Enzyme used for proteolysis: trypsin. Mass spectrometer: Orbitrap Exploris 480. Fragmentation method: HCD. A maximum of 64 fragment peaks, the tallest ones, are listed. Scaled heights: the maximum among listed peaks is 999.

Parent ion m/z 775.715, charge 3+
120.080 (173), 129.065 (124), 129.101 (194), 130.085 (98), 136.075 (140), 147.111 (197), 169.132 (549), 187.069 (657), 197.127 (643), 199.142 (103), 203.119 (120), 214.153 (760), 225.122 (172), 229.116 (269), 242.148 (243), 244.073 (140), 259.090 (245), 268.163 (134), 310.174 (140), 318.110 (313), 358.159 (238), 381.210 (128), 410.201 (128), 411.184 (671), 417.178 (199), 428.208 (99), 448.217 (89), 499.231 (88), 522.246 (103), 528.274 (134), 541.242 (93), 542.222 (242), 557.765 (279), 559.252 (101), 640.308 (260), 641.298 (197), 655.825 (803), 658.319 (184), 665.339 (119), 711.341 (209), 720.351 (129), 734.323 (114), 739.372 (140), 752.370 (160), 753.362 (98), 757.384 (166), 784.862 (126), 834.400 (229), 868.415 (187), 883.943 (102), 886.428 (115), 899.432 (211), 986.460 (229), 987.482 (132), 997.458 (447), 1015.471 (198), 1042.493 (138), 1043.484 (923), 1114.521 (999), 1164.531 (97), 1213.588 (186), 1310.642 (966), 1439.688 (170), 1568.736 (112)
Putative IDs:
1. QLGEMVVEEPVAGSFSHFAYK, very strong
Explained intensity: 95% | Cleavages seen: 18 of 20
What each peak is: 147.111 y1+, 310.174 y2+, 381.210 y3+, 528.274 y4+, 665.339 y5+, 752.370 y6+, 899.432 y7+, 986.460 y8+, 1043.484 y9+, 522.246 y9++, 1114.521 y10+, 557.765 y10++, 1213.588 y11+, 1310.642 y12+, 655.825 y12++, 1439.688 y13+, 720.351 y13++, 1568.736 y14+, 784.862 y14++, 834.400 y15++, 883.943 y16++, 1042.493 y19++, 242.148 b2+, 428.208 b4+, 559.252 b5+, 658.319 b6+, 757.384 b7+, 886.428 b8+, 1015.471 b9+, 129.101 y1-H2O+, 130.085 y1-NH3+, 711.341 y13-H2O++, 225.122 b2-NH3+, 410.201 b4-H2O+, 411.184 b4-NH3+, 541.242 b5-H2O+, 542.222 b5-NH3+, 640.308 b6-H2O+, 641.298 b6-NH3+, 739.372 b7-H2O+, 868.415 b8-H2O+, 997.458 b9-H2O+, 214.153 a2+, 129.065 int. AG, 169.132 int. PV-CO, 187.069 int. GE, 197.127 int. PV, 199.142 int. VV, 229.116 int. VE, 259.090 int. EE, 268.163 int. PVA, 318.110 int. GEM, 358.159 int. VEE, 417.178 int. GEMV, 120.080 imm(F), 136.075 imm(Y)